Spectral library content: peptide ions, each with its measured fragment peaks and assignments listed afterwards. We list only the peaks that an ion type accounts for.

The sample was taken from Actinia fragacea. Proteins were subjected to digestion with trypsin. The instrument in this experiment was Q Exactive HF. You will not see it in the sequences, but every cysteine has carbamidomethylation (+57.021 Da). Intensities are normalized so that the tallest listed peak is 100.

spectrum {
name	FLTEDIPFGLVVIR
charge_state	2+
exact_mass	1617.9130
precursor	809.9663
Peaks
(900.562,100) [y8] (346.124,21) [internal TED] (1358.761,21) [y12] (233.164,17) [a2] (1257.706,14) [y11]
(120.080,14) [imm. F] (261.158,13) [b2] (1013.645,12) [y9] (1128.664,12) [y10] (606.273,10) [b5]
(588.262,6) [b5-18] (231.096,5) [internal TE] (459.206,5) [internal LTED] (656.442,5) [y6] (486.336,5) [y4]
}
Estimated confidence: 99%

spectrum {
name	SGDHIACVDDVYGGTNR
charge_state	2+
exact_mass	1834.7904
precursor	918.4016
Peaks
(1326.568,100) [y12] (397.144,60) [b4] (510.226,43) [b5] (482.232,35) [a5] (1255.527,30) [y11]
(110.071,26) [imm. H] (1439.648,22) [y13] (369.149,21) [a4] (581.264,20) [b6] (766.380,20) [y7]
(996.431,16) [y9] (881.406,16) [y8] (1095.500,15) [y10] (504.248,12) [y5] (667.310,11) [y6]
(788.857,11) [y14^2] (909.390,10) [precursor-18^2] (1070.412,8) [b10] (741.292,7) [b7] (175.118,7) [y1]
(251.149,7) [internal HI] (840.357,5) [b8] (379.135,5) [b4-18] (447.228,4) [y4] (289.160,4) [y2]
(955.388,4) [b9] (492.216,4) [b5-18] (650.285,4) [y6-17] (223.154,4) [internal HI-28] (133.042,3) [imm. C(cam)]
(225.098,3) [internal DH-28] (390.206,3) [y3] (253.093,3) [internal DH] (430.201,2) [y4-17]
}
Estimated confidence: 99%